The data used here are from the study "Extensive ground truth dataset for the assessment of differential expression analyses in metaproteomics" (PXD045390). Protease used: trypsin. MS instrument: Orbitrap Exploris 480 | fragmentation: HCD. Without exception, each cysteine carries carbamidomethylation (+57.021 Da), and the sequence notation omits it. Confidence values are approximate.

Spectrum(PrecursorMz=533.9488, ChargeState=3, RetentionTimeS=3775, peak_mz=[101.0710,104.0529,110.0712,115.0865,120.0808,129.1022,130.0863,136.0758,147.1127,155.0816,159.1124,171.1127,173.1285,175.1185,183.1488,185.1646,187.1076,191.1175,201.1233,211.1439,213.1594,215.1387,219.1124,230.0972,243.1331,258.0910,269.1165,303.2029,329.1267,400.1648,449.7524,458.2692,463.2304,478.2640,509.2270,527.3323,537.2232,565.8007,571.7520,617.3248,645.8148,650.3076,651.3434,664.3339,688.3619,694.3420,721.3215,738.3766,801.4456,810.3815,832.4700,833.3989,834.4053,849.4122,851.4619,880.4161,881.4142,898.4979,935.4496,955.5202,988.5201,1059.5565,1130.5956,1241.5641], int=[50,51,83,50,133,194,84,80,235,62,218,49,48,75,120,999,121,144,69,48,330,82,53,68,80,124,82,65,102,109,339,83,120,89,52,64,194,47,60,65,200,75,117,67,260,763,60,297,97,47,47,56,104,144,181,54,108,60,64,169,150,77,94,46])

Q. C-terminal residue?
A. That is lysine (K).

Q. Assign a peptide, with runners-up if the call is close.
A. VLPCAAHLSGQYGVK
Reliability: almost certain

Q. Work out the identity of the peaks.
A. {"Q immonium": 101.0710, "H immonium": 110.0712, "y1-H2O": 129.1022, "y1-NH3": 130.0863, "Y immonium": 136.0758, "y1": 147.1127, "internal-LS-CO": 173.1285, "internal-LP-CO": 183.1488, "a2": 185.1646, "internal-LS": 201.1233, "internal-LP": 211.1439, "b2": 213.1594, "internal-PC-CO": 230.0972, "internal-PC": 258.0910, "y3": 303.2029, "internal-PCA": 329.1267, "internal-PCAA": 400.1648, "y13^3": 463.2304, "internal-PCAAH": 537.2232, "y11^2": 565.8007, "y12^2": 645.8148, "internal-PCAAHL": 650.3076, "y6": 651.3434, "y13^2": 694.3420, "y7": 738.3766, "y8": 851.4619, "y9": 988.5201, "y10": 1059.5565, "y11": 1130.5956}
Probably mixed in: IGPIADNLQK, charge 2, m/z 534.81; its peaks: b2 171.1127, y5 617.3248, y6 688.3619, y7 801.4456, y8 898.4979, y9 955.5202